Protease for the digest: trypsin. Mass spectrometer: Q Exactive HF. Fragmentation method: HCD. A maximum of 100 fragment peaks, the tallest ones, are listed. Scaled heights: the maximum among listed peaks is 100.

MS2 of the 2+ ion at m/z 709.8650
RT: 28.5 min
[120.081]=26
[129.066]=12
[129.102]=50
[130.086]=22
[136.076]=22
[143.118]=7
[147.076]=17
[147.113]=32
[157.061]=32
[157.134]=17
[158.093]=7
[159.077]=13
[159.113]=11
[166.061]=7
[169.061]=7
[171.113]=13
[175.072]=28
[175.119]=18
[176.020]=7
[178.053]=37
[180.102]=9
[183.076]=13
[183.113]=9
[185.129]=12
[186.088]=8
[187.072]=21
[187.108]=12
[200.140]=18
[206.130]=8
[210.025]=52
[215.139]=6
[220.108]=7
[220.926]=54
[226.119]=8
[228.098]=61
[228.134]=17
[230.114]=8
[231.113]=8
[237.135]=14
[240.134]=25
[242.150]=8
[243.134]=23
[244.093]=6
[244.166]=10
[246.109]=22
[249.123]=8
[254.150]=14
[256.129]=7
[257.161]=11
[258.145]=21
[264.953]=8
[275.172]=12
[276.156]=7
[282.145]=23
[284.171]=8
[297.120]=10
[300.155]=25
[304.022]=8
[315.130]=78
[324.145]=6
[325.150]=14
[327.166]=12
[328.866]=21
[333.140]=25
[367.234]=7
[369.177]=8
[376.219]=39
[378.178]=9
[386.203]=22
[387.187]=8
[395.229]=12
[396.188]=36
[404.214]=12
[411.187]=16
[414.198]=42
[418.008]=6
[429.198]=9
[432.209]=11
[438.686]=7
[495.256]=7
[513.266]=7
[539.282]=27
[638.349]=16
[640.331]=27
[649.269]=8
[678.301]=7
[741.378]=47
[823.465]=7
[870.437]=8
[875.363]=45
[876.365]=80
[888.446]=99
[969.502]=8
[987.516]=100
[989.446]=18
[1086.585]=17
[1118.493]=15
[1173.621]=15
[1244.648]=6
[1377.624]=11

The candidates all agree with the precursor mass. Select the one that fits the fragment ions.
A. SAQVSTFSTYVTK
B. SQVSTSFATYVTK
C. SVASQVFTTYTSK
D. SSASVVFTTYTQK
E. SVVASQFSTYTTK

D
Series b and y, matched ions: 3 for A, 1 for B, 3 for C, 15 for D and 2 for E.

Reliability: 99%
Peaks accounted for: Imm-F (120.081); y_1-H2O+ (129.102); y_1-NH3+ (130.086); Imm-Y (136.076); a_2+ (147.076); y_1+ (147.113); b_2-H2O+ (157.061); int. SA (159.077); int. SV-CO (159.113); b_2+ (175.072); int. SV (187.108); b_3-H2O+ (228.098); int. TQ (230.114); int. FT-H2O (231.113); b_3+ (246.109); int. FT (249.123); y_2-H2O+ (257.161); y_2-NH3+ (258.145); y_2+ (275.172); b_4-H2O+ (315.130); b_4+ (333.140); y_3+ (376.219); a_5+ (404.214); b_5-H2O+ (414.198); b_5+ (432.209); b_6-H2O+ (513.266); y_4+ (539.282); y_5+ (640.331); y_6+ (741.378); y_7-H2O+ (870.437); y_7+ (888.446); y_8-H2O+ (969.502); y_8+ (987.516); y_9+ (1086.585); y_10+ (1173.621); y_11+ (1244.648)
Apparently also in the isolation window: EGLELPEDEEEK (2+), giving b_2+ (187.072); y_2+ (276.156); b_3+ (300.155); b_4+ (429.198); y_5+ (649.269); y_7+ (875.363)